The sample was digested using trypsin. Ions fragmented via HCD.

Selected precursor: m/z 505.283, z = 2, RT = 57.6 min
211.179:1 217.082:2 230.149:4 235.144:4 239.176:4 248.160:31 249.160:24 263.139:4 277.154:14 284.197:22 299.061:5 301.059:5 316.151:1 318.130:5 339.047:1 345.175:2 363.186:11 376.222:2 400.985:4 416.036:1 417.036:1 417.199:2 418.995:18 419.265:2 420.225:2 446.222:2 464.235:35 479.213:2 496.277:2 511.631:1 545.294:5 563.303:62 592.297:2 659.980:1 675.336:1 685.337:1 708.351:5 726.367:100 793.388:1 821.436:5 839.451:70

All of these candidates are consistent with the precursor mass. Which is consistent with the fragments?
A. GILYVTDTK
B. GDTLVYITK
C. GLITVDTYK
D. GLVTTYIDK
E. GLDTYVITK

Candidate A. Counting the matched b and y ions gives 8 for A, 2 for B, 4 for C, 2 for D and 3 for E.

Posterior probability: 99%
Identified fragments: 217.082: internal TD | 230.149: y2-H2O | 235.144: internal YV-CO | 248.160: y2 | 249.160: internal LY-CO | 263.139: internal YV | 277.154: internal LY | 284.197: b3 | 316.151: internal VTD | 318.130: internal TDT | 345.175: y3-H2O | 363.186: y3 | 376.222: internal LYV | 417.199: internal VTDT | 420.225: y7++ | 446.222: y4-H2O | 464.235: y4 | 479.213: internal YVTD | 496.277: p-H2O++ | 545.294: y5-H2O | 563.303: y5 | 708.351: y6-H2O | 726.367: y6 | 821.436: y7-H2O | 839.451: y7